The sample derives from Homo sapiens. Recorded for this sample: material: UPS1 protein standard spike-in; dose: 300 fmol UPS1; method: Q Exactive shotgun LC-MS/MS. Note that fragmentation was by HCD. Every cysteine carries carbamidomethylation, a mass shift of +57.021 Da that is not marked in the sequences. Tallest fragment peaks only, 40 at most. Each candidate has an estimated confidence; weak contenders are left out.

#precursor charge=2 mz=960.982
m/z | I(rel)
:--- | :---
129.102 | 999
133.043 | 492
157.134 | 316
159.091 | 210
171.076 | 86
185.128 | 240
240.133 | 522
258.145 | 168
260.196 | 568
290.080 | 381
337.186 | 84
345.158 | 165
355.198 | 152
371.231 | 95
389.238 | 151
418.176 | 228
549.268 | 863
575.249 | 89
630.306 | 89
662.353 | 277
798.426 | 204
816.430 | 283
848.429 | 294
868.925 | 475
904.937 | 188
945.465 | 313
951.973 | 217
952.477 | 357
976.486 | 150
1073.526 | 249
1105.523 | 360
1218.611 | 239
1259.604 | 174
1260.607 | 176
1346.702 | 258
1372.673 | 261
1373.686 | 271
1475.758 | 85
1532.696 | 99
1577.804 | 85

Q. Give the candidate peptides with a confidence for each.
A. ALCTEKLEQWLCEKL
Assignment confidence: 99%
Alternative assignments: none found

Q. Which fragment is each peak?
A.
Imm-C(cam): 133.043
a2+: 157.134
Imm-W: 159.091
b2+: 185.128
int(EK-H2O): 240.133
int(EK): 258.145
y2+: 260.196
int(CE): 290.080
b3+: 345.158
y3-H2O+: 371.231
y3+: 389.238
int(CEK): 418.176
y4+: 549.268
b5+: 575.249
b10++: 630.306
y5+: 662.353
b7-H2O+: 798.426
b7+: 816.430
y6+: 848.429
y13++: 868.925
b8+: 945.465
precursor-H2O++: 951.973
precursor-NH3++: 952.477
y7+: 976.486
b9+: 1073.526
y8+: 1105.523
y9+: 1218.611
b10+: 1259.604
b10+ isotope: 1260.607
y10+: 1346.702
b11+: 1372.673
b11+ isotope: 1373.686
y11+: 1475.758
b12+: 1532.696

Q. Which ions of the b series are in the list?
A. b2, b3, b5, b7, b8, b9, b10, b11 and b12.

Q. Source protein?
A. Alpha-lactalbumin (LALBA, P00709), residues 128 to 142.